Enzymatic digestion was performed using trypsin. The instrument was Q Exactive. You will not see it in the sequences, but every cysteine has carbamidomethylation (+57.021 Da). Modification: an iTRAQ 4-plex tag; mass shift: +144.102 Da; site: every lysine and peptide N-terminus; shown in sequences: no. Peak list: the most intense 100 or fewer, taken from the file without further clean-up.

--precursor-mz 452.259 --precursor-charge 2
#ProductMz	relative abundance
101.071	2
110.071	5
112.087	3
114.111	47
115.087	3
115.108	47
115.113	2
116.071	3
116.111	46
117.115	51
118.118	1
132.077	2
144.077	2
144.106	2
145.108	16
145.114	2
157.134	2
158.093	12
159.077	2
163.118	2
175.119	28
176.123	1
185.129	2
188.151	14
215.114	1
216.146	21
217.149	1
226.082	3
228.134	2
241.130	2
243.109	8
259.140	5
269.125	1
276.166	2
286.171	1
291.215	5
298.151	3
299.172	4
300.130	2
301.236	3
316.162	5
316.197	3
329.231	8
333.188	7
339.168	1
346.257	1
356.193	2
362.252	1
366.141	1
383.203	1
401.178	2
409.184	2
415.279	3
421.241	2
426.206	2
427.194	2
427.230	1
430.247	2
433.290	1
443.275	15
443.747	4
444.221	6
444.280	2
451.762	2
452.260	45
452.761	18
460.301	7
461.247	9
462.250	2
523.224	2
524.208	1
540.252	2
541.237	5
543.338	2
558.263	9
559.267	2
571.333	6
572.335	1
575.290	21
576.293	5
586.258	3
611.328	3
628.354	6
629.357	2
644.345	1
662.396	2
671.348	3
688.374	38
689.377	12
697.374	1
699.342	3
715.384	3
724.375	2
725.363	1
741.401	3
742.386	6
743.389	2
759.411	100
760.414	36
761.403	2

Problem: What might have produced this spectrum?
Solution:
1) ALNQGTR - confident

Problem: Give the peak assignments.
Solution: 175.119 y1, 276.166 y2, 333.188 y3, 461.247 y4, 575.290 y5, 688.374 y6, 216.146 b1, 329.231 b2, 443.275 b3, 571.333 b4, 628.354 b5, 158.093 y1-NH3, 259.140 y2-NH3, 316.162 y3-NH3, 444.221 y4-NH3, 558.263 y5-NH3, 671.348 y6-NH3, 611.328 b5-NH3, 188.151 a1, 301.236 a2, 415.279 a3, 543.338 a4, 443.747 p-NH3^2, 452.260 p^2, 159.077 internal-GT, 215.114 internal-NQ-CO, 228.134 internal-LN, 243.109 internal-NQ, 300.130 internal-NQG, 356.193 internal-LNQ, 401.178 internal-NQGT, 101.071 imm. Q, 112.087 imm. R-NH3, 145.108 whole tag, 114.111 tag reporter, 115.108 tag reporter, 115.113 tag reporter, 116.111 tag reporter, 117.115 tag reporter, 118.118 tag reporter+i, 176.123 y1+i, 217.149 b1+i, 444.280 b3+i, 452.761 p^2+i, 462.250 y4+i, 559.267 y5-NH3+i, 572.335 b4+i, 576.293 y5+i, 629.357 b5+i, 689.377 y6+i

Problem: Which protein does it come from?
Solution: CDP-diacylglycerol--inositol 3-phosphatidyltransferase (Cdipt, Q8VDP6), residues 56 to 62.